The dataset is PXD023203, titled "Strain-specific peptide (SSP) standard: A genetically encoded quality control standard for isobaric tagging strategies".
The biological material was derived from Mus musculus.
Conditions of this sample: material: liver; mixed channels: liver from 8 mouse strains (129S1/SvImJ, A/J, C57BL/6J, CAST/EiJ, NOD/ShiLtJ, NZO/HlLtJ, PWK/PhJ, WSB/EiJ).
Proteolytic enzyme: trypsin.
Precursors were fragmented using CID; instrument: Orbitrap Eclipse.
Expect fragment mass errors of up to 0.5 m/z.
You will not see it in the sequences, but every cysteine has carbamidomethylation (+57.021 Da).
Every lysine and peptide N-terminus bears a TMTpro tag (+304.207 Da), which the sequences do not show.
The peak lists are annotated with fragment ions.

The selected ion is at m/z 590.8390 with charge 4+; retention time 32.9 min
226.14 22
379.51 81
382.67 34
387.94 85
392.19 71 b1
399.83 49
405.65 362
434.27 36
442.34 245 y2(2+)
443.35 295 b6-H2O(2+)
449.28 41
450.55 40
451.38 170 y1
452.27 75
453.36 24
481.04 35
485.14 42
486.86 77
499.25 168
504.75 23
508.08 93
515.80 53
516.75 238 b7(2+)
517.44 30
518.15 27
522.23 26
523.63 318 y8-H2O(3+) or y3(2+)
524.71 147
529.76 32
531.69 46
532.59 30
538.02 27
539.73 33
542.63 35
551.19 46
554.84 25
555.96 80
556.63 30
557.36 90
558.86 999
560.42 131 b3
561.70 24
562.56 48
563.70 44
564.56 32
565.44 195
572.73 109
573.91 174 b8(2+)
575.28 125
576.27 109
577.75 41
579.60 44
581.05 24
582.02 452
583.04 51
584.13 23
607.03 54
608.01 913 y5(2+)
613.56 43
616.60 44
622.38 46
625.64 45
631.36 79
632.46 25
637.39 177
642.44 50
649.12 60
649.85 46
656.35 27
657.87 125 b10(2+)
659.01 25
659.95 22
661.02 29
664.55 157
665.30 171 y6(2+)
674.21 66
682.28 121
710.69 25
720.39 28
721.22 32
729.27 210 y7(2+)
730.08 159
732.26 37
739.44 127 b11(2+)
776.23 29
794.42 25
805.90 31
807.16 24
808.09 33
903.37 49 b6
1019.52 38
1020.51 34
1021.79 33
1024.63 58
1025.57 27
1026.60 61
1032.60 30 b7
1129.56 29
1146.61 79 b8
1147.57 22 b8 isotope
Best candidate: SPANTQENPAYKK
Assignment confidence: 99%
PTMs: only the fixed ones; Chemical formula: C86[13C]21H173N21[15N]6O31; Matched intensity: 35%; Protein: Peroxisomal acyl-coenzyme A oxidase 2 (Acox2, Q9QXD1); Position in protein: 656-668; Species: Mus musculus; Neutral mass: 2359.327 Da; Order not shown by the fragments: P2-A3, N4-Q6, P9-A10